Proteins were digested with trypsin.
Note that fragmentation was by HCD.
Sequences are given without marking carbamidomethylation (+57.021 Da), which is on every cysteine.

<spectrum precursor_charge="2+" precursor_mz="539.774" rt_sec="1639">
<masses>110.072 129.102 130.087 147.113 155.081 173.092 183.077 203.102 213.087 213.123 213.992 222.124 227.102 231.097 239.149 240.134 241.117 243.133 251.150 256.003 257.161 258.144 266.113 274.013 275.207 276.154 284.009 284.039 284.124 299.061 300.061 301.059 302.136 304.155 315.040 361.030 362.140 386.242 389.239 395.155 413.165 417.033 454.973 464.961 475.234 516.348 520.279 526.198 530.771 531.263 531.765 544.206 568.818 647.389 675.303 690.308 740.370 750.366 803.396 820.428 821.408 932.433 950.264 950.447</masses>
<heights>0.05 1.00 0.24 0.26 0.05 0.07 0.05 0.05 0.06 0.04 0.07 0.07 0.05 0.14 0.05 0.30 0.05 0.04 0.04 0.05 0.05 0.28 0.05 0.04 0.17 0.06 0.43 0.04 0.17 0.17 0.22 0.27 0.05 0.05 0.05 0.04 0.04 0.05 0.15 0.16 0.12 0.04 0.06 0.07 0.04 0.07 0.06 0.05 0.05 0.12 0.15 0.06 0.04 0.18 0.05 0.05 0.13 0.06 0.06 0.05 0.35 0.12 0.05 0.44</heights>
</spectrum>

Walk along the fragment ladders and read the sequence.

The 2+ precursor ion, m/z 539.774, has neutral mass 1077.533 Da.

The y ladder begins at 19.018 (water plus a proton) and is read from the C-terminus:
y1 147.113: +128.095 = K
y2 276.154: +129.041 = perhaps E
y3 389.239: +113.085 = L/I
y4 520.279: +131.040 = M
y6 750.366: +230.087 = tentatively E + T, order unknown
y7 821.408: +71.042 = A
y8 950.447: +129.039 = E
Remainder from the last y ion to MH+: 128.09 = K

Start at 1.007 (a proton) and follow the b series from the N-terminus:
b2 258.144: +257.137 = tentatively E + K, or R + T, order unknown
b? 690.308: +432.164 = an unassigned stretch
b? 803.396: +113.088 = L/I
b? 932.433: +129.037 = perhaps E
MH+ minus water minus the last b ion: 128.10 = K

The steps fix KEA[230.087]ML[129.037]K, where a mass stands for residues that they leave open. Mass does not tell L from I, so L stands for either.

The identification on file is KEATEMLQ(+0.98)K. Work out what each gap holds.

230.087 = TE (calculated 230.090)
129.037 = Q(+0.98) (calculated 129.043)
Peptide mass: 1077.538 Da (calculated).

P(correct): 99%
Assignments:
mz,ion
129.102,y1-H2O+
950.447,y8+
821.408,y7+
240.134,b2-H2O+
258.144,b2+
147.113,y1+
130.087,y1-NH3+
284.124,int(EAT-H2O)
389.239,y3+
531.765,precursor-NH3++ 13C
932.433,b8+
531.263,precursor-NH3++
803.396,b7+
520.279,y4+
750.366,y6+
276.154,y2+
302.136,int(EAT)
690.308,b6+
530.771,precursor-H2O++
241.117,b2-NH3+
362.140,int(TEM)